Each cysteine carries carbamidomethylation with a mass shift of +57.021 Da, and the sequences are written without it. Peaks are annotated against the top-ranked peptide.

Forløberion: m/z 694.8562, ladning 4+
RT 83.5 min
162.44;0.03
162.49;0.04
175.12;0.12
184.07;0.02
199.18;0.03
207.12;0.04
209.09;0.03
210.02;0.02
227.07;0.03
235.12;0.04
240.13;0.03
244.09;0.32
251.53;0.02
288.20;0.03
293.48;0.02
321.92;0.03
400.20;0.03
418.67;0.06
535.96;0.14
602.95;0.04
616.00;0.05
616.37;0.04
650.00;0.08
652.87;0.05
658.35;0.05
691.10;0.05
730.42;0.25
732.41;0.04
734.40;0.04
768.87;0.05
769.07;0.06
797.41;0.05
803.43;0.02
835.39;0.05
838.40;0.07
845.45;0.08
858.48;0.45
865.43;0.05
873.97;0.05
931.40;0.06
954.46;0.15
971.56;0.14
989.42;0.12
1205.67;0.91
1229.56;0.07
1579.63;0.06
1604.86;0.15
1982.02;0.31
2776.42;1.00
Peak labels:
- 175.12: y1
- 207.12: int. PH-CO
- 227.07: b2-NH3
- 235.12: int. PH
- 244.09: b2
- 288.20: y2
- 400.20: int. HYV
- 616.00: y15+++
- 616.37: y5
- 652.87: y11++
- 730.42: y6
- 734.40: y12++
- 769.07: y19+++
- 858.48: y7
- 931.40: b8
- 971.56: y8
- 1205.67: y10
- 1604.86: y13
Shortlist: {"DQVEKESDLQHYVPHLQNNTILR": "99%"}
Chemical formula: C120H190N36O40
Share of listed intensity explained: 50%
Protein match: Eukaryotic translation initiation factor 3 subunit A (LOC113112887, A0A6P6QM27)
Residues: 416-438
Neutral mass: 2775.396 Da
Residues the ladder does not order: D1-Q2, V3-E4, K5-D8, L9-Q10, P14-H15, N19-I21

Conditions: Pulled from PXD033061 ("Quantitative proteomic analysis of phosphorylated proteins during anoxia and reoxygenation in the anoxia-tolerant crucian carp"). Species of origin: Carassius carassius. Sample conditions: material: brain; extract: phosphopeptides (TiO2 enrichment). The sample was digested using trypsin. The instrument was Q Exactive.